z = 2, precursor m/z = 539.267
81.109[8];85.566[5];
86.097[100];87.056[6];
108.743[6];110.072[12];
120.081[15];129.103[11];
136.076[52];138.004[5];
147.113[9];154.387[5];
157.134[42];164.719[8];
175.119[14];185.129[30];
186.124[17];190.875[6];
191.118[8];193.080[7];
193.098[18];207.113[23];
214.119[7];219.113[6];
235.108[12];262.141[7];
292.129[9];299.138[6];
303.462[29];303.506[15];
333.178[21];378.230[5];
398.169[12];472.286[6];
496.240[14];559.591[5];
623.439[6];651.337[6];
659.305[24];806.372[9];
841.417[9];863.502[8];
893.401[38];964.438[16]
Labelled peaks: y1 (147.11), y2 (262.14), y3 (333.18), y4 (496.24), y5 (659.31), y6 (806.37), y7 (893.40), y8 (964.44), b2 (185.13), y1-H2O (129.10), a2 (157.13), internal-SF-CO (207.11), internal-SF (235.11), internal-SFY (398.17), imm. L/I (86.10), imm. F (120.08), imm. Y (136.08)
Best hit: LASFYYADK - 99%
Mods: none | Explained intensity: 64% | Bond coverage: 8 of 8 | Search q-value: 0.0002 | Source protein: Multifunctional fusion protein (P5CDh1, Q8T3P0) | Protein positions: 100-108 | Measured neutral mass: 1076.519 Da | Residues the ladder does not order: none

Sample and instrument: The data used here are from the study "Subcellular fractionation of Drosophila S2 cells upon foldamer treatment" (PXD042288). The sample derives from Drosophila melanogaster. Recorded for this sample: material: cultured cells; medium: Schneider's Drosophila medium; time: 48 h. Digestion of the proteins employed trypsin. The spectra come from Q Exactive HF, and fragmentation was by HCD.